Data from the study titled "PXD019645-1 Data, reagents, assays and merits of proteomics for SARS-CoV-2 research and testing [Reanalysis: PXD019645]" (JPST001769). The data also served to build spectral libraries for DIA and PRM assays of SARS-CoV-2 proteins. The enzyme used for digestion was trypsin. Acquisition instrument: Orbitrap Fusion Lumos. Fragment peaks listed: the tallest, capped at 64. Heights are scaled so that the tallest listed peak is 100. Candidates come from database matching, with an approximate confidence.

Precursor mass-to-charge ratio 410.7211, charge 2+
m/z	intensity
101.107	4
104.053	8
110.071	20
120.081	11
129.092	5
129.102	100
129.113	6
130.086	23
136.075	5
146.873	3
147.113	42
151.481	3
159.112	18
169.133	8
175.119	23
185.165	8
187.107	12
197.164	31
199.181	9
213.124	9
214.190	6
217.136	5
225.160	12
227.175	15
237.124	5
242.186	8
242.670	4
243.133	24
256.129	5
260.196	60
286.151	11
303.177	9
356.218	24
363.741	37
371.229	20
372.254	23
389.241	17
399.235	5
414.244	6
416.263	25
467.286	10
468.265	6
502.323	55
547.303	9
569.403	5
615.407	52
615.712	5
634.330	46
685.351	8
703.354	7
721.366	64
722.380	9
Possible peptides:
1. VSSMLQR (0.99)
Formula: C33H61N11O11S | Calculated monoisotopic mass: 819.4273 Da | Precursor error: +0.5 ppm | Cleavages seen: 6 of 6 | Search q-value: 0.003 | Measured neutral mass: 819.428 Da
Annotated peaks:
mz,ion
175.119,y1
303.177,y2
416.263,y3
547.303,y4
634.330,y5
721.366,y6
187.107,b2
286.151,y2-NH3
399.235,y3-NH3
703.354,y6-H2O
256.129,b3-H2O
159.112,a2
104.053,imm. M
129.113,imm. R